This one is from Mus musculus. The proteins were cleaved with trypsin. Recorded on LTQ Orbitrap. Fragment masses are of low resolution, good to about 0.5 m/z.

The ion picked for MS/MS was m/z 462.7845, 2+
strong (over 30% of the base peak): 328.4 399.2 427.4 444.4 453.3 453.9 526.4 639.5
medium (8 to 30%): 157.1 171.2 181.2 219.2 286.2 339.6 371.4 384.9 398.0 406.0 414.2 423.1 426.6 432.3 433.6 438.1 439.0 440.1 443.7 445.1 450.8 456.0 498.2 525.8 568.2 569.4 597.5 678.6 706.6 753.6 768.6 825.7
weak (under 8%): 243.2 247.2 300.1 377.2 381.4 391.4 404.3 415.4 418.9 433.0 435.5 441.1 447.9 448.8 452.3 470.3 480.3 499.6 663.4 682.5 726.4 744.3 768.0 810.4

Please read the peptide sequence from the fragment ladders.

The precursor is at m/z 462.7845, its charge is 2+, and its neutral mass is 923.554 Da.

Beginning at water plus a proton (19.018), read the y ions from the C-terminus:
y 181.2: +162.2 = residues not identified by this step
y 328.4: +147.2 = F
y 427.4: +99.0 = V
y 526.4: +99.0 = V
y 639.5: +113.1 = L/I
y 768.6: +129.1 = E
y 825.7: +57.1 = G
Between the last y ion and the whole peptide (MH+): 98.9 = V

The b-ion series, read from the N-terminus, with a start of 1.007 (one proton):
b 157.1: +156.1 = a mass that would fit R, or G + V
b 286.2: +129.1 = E
b 399.2: +113.0 = L/I
b 597.5: +198.3 = a mass that would fit P + T, or V + V
From the last b ion up to MH+ less water: 309.1 = residues not identified by this step

So far the sequence reads VGELVVF(162.2 Da), with masses in place of the unread parts. Leu and Ile weigh the same, so both are written L.

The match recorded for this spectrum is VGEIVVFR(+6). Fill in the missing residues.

The gap of 162.2 is R(+6), calculated 162.121.
The peptide's calculated mass is 923.554 Da.

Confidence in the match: 99%
Interpreted peaks: 157.1 b2, 181.2 y1, 286.2 b3, 328.4 y2, 371.4 a4, 381.4 b4-H2O, 384.9 y6^2, 399.2 b4, 427.4 y3, 453.3 parent-H2O^2, 470.3 a5, 480.3 b5-H2O, 526.4 y4, 597.5 b6, 639.5 y5, 726.4 b7-H2O, 768.6 y6, 825.7 y7